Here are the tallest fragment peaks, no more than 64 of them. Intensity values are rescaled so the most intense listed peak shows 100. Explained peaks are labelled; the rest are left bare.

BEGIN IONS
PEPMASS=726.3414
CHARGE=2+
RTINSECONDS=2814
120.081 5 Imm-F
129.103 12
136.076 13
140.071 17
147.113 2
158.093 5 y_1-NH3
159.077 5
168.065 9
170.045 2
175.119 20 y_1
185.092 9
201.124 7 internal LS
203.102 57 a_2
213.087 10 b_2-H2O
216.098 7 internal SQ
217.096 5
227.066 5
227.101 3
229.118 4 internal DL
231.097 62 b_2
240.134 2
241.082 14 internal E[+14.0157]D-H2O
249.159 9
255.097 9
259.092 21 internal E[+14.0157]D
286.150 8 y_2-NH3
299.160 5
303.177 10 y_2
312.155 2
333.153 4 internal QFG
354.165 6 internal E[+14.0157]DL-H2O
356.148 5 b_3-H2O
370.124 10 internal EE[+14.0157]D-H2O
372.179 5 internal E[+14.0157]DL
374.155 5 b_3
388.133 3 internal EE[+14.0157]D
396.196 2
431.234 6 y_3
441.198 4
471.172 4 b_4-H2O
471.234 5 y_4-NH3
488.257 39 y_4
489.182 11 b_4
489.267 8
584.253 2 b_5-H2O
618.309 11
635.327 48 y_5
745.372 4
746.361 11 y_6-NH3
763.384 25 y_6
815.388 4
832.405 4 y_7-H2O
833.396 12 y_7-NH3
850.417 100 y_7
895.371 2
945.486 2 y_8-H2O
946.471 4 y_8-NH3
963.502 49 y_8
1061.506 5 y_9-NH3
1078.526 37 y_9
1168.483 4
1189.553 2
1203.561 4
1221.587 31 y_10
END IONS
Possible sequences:
#1 TEE[+14.0157]DLSQFGQQR, 90%
Chemical formula: C60H94N18O24
Calculated mass: 1450.6688 Da
Precursor error: -0.4 ppm
Bond coverage: 10 of 11

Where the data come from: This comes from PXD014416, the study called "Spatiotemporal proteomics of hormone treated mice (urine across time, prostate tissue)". Derived from Mus musculus. The sample: material: prostate; treatment: untreated; time: 8 weeks. Digestion of the proteins employed trypsin. Fragmentation was carried out by HCD, with Q Exactive as the instrument.